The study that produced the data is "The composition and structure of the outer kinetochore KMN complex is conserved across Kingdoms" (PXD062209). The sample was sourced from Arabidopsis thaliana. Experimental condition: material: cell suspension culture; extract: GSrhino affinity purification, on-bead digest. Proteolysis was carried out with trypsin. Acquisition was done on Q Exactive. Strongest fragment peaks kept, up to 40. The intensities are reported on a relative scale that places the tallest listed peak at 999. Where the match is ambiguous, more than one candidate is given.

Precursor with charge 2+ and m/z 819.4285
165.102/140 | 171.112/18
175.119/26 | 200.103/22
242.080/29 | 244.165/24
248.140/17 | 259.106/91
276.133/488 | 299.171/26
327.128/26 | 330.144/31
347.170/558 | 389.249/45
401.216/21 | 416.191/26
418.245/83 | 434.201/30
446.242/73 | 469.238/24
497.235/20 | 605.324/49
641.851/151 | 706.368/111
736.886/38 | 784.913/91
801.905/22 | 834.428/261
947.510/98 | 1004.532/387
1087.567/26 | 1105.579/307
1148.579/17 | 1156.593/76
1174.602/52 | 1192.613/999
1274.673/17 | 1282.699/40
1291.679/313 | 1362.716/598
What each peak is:
* 175.119 = y1
* 389.249 = y3
* 605.324 = y5
* 706.368 = y6
* 834.428 = y7
* 947.510 = y8
* 1004.532 = y9
* 1105.579 = y10
* 1192.613 = y11
* 1291.679 = y12
* 1362.716 = y13
* 276.133 = b2
* 347.170 = b3
* 446.242 = b4
* 1087.567 = y10-H2O
* 1174.602 = y11-H2O
* 736.886 = y14-H2O++
* 259.106 = b2-NH3
* 330.144 = b3-NH3
* 248.140 = a2
* 418.245 = a4
* 171.112 = int AV
* 200.103 = int QA
* 299.171 = int QAV
Interpretation: FQAVSTGIQTSETLR (almost certain, 99%)
PTMs: none; Chemical formula: C70H116N20O25; Monoisotopic mass: 1636.8420 Da; Share of listed intensity explained: 86%; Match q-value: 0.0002; Protein match: Knl1 C-terminal RWD domain-containing protein (C24_LOCUS7345, A0A5S9WX27); Protein positions: 910-924; Organism: Arabidopsis thaliana